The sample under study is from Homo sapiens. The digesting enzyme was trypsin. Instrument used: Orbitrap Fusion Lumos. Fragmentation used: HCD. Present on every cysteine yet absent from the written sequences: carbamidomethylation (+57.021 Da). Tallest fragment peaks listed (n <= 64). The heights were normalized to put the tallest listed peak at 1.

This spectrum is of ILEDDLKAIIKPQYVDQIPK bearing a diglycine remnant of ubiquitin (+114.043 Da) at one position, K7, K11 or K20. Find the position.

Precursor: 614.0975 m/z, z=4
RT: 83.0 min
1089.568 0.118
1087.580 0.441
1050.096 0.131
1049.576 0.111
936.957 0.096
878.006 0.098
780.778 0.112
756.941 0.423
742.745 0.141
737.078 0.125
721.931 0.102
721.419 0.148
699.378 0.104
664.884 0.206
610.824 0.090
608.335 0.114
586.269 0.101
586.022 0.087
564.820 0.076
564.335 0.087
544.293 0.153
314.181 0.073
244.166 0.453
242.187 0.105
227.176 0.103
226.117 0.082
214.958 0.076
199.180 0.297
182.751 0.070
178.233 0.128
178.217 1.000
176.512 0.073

ILEDDLK(+114.04)AIIKPQYVDQIPK, with K7 as the site. Fits K7, not K11: y11++ at 664.884, y12++ at 721.419 and y13++ at 756.941. The fragment evidence, y2 at 244.166, y13++ at 756.941 and y9 at 1087.580, agrees with K7 but not with K20.

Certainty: secure, 99%
Fragment matches:
199.180,a2
226.117,PQ internal
227.176,b2
242.187,IK internal
244.166,y2
314.181,K(+114.04)A internal
544.293,y9++
586.269,b5
608.335,y10++
664.884,y11++
721.419,y12++
756.941,y13++
780.778,y19+++
878.006,y14++
1049.576,y17++
1087.580,y9